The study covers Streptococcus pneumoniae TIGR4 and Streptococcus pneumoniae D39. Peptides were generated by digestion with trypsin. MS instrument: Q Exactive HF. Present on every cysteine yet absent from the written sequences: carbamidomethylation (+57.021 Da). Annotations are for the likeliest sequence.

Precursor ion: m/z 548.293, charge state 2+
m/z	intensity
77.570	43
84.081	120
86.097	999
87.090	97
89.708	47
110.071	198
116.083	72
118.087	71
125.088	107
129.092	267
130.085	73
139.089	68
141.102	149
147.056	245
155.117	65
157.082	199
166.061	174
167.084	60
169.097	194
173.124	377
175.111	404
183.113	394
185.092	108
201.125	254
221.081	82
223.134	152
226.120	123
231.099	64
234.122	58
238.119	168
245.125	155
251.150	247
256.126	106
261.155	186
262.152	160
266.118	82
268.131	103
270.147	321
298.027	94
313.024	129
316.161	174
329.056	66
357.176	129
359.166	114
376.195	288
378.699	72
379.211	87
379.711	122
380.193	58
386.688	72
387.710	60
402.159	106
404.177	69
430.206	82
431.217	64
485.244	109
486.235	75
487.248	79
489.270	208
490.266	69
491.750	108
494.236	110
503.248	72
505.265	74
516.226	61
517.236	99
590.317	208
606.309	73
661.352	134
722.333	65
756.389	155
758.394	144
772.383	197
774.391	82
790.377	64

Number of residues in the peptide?
9 residues in total.

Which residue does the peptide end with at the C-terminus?
Lysine (K).

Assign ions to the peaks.
261.155	y2+
489.270	y4+
491.750	y8++
251.150	b2+
379.211	b3+
494.236	b4+
130.085	y1-NH3+
357.176	int QDL
84.081	K-NH3 immonium
86.097	L/I immonium
110.071	H immonium

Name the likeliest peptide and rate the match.
IHQDLLDNK
Conf.: very high
Other contenders: n/a

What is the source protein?
Pneumococcal histidine triad protein D (phtD, A0A0H2ZP82, Streptococcus pneumoniae), residues 460 to 468; it is shared, with other genes numbering 1.

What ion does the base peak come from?
For m/z 86.097, the assignment is L/I immonium: the immonium ion of leucine or isoleucine.

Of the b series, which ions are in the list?
b2, b3 and b4.